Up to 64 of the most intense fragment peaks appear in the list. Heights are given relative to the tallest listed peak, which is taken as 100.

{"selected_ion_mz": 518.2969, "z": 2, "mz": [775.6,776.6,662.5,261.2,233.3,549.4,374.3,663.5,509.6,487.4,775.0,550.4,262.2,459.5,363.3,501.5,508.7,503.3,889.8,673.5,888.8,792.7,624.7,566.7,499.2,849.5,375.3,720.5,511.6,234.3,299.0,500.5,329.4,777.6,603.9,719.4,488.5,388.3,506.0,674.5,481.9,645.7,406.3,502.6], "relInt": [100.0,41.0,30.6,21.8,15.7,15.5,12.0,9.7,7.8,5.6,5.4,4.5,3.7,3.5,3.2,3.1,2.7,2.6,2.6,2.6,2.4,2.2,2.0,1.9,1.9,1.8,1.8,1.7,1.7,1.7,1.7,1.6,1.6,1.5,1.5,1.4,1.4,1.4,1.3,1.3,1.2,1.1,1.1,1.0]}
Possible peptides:
1. FLLLWTDK - 0.99
Modifications: none | Molecular formula: C52H78N10O12 | Monoisotopic mass: 1034.5801 Da | Precursor error: -0.8 ppm | Bond coverage: 6 of 7 | Measured neutral mass: 1034.579 Da | Order taken from the database: F1-L2
Ion assignments: y6 = 775.6, y6 isotope = 776.6, y5 = 662.5, b2 = 261.2, a2 = 233.3, y4 = 549.4, b3 = 374.3, y5 isotope = 663.5, parent-H2O++ = 509.6, b4 = 487.4, y4 isotope = 550.4, y2 = 262.2, a4 = 459.5, y3 = 363.3, b7 = 889.8, b5 = 673.5, b3 isotope = 375.3, b4 isotope = 488.5, b5 isotope = 674.5

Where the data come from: The sample was obtained from Selaginella moellendorffii. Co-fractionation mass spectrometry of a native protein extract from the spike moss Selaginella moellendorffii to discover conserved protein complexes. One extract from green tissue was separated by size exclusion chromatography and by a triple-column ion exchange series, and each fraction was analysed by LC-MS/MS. Sample details: run type: fraction series; material: green tissue; extract: native protein extract, size exclusion chromatography; fraction: SEC fraction 23. Cleavage enzyme: trypsin. For these measurements the instrument was Orbitrap Fusion Lumos. Fragment m/z values are accurate only to about 0.5.